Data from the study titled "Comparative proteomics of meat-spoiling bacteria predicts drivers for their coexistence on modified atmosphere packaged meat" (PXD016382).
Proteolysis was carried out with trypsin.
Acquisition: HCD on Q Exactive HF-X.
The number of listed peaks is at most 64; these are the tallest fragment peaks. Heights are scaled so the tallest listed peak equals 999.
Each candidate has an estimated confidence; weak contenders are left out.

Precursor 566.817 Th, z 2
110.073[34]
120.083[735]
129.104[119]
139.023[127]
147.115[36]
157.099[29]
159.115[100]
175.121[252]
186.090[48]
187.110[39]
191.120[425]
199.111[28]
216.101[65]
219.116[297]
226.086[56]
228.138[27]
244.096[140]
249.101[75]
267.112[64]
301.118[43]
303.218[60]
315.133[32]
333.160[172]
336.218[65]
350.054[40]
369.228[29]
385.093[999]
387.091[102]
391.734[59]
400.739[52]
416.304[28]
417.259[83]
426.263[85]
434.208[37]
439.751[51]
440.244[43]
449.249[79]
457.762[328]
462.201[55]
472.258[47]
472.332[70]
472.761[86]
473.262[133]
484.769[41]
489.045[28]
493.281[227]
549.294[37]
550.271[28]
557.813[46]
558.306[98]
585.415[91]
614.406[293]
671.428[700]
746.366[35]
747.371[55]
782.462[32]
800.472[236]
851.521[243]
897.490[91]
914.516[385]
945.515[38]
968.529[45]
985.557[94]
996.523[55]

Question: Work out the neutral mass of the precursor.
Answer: 1131.619 Da, found by subtracting 1.00728 from the m/z and multiplying the difference by 2.

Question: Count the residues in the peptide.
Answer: The peptide has 10 residues.

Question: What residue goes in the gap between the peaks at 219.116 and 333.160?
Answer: For a gap of 114.044, the match is asparagine (N), with residue mass 114.043.

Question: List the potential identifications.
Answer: FANEGPTLKR [99%]

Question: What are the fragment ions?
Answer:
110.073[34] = ?
120.083[735] = imm F
129.104[119] = ?
139.023[127] = ?
147.115[36] = ?
157.099[29] = ?
159.115[100] = ?
175.121[252] = y1
186.090[48] = internal-AN
187.110[39] = ?
191.120[425] = a2
199.111[28] = internal-PT
216.101[65] = internal-NE-CO
219.116[297] = b2
226.086[56] = internal-NE-H2O
228.138[27] = ?
244.096[140] = internal-NE
249.101[75] = ?
267.112[64] = ?
301.118[43] = internal-NEG
303.218[60] = y2
315.133[32] = internal-ANE
333.160[172] = b3
336.218[65] = y6^2
350.054[40] = ?
369.228[29] = ?
385.093[999] = ?
387.091[102] = ?
391.734[59] = y7-H2O^2
400.739[52] = y7^2
416.304[28] = y3
417.259[83] = ?
426.263[85] = ?
434.208[37] = a4
439.751[51] = ?
440.244[43] = ?
449.249[79] = y8-NH3^2
457.762[328] = y8^2
462.201[55] = b4
472.258[47] = ?
472.332[70] = ?
472.761[86] = ?
473.262[133] = ?
484.769[41] = y9-NH3^2
489.045[28] = ?
493.281[227] = y9^2
549.294[37] = ?
550.271[28] = ?
557.813[46] = precursor-H2O^2
558.306[98] = precursor-NH3^2
585.415[91] = ?
614.406[293] = y5
671.428[700] = y6
746.366[35] = ?
747.371[55] = ?
782.462[32] = y7-H2O
800.472[236] = y7
851.521[243] = ?
897.490[91] = y8-NH3
914.516[385] = y8
945.515[38] = ?
968.529[45] = y9-NH3
985.557[94] = y9
996.523[55] = ?